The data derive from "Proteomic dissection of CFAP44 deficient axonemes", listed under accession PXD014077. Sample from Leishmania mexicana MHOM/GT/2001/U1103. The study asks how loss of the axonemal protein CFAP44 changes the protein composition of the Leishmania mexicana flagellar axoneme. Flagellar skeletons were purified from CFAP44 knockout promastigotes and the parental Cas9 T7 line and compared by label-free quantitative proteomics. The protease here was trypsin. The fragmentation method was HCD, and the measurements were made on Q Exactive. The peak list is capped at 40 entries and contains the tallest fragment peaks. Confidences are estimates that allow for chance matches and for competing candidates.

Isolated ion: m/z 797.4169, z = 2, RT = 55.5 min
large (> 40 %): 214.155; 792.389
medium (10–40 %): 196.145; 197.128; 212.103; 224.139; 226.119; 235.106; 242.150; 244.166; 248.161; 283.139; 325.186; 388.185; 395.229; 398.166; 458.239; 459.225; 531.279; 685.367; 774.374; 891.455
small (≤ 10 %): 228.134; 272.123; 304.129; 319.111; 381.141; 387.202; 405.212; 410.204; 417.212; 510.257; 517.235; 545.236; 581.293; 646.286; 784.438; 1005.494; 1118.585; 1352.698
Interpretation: QIYALNVPNADFTK [very high]
Calculated mass: 1592.8199 Da | Precursor error: -0.4 ppm | Bonds covered: 10 of 13 | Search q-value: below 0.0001 | Source protein: Uncharacterized protein (LMXM_16_1550, E9AQW8) | Protein positions: 341-354 | Organism: Leishmania mexicana | Neutral mass: 1592.819 Da
Ions assigned: 197.13: VP internal, 212.10: PN internal, 214.16: a2, 224.14: b2-H2O, 228.13: LN internal, 235.11: YA internal, 242.15: b2, 248.16: y2, 283.14: PNA internal, 387.20: b3-H2O, 388.19: b3-NH3, 395.23: y3, 398.17: PNAD internal, 405.21: b3, 458.24: b4-H2O, 459.23: b4-NH3, 510.26: y4, 545.24: PNADF internal, 581.29: y5, 646.29: PNADFT internal, 685.37: b6-H2O, 774.37: y7-H2O, 784.44: b7-H2O, 792.39: y7, 891.46: y8, 1005.49: y9, 1118.59: y10